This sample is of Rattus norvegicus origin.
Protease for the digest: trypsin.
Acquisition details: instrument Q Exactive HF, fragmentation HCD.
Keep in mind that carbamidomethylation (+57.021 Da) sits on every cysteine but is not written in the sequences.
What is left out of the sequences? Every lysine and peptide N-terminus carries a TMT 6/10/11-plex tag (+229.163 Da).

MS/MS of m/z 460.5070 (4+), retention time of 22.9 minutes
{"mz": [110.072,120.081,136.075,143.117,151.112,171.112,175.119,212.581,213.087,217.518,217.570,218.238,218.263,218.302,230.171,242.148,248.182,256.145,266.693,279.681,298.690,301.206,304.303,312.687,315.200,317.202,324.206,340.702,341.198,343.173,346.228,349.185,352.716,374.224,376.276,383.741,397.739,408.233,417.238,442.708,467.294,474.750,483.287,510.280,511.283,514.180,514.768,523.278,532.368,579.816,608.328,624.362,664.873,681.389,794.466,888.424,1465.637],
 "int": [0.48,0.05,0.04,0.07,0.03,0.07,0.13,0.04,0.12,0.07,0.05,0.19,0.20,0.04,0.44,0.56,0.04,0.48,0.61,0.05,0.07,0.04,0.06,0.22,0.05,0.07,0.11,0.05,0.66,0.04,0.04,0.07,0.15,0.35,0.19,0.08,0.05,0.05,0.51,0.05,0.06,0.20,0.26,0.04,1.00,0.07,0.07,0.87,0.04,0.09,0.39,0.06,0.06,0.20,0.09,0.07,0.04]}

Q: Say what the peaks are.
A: y1 = 376.28, y2 2+ = 266.69, y3 2+ = 324.21, y4 2+ = 352.72, y5 2+ = 417.24, y6 2+ = 474.75, y7 2+ = 523.28, y7 3+ = 349.19, y8 2+ = 579.82, y9 2+ = 608.33, y10 2+ = 664.87, b1 = 317.20, b2 = 374.22, b3 = 511.28, b3 2+ = 256.15, b4 = 624.36, b4 2+ = 312.69, b5 = 681.39, b5 2+ = 341.20, b6 = 794.47, b6 2+ = 397.74, y5-H2O 2+ = 408.23, y7-NH3 2+ = 514.77, a2 = 346.23, a3 = 483.29, internal LG-CO = 143.12, internal LG = 171.11, internal PD = 213.09, internal PDEGN(deam) = 514.18, immonium H = 110.07, whole tag = 230.17

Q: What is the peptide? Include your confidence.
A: SGHLGLPDEGN(deam)RK
Confidence in the match: 90%

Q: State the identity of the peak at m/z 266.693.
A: The peak at m/z 266.693 belongs to y2 2+, i.e. the last 2 residues (RK), charge 2+.

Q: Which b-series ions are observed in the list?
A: b1, b2, b3, b4, b5 and b6.

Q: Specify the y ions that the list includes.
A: y1, y2, y3, y4, y5, y6, y7, y8, y9 and y10.

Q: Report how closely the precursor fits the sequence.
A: The deviation from the calculated m/z of 460.5086 is -3.4 ppm.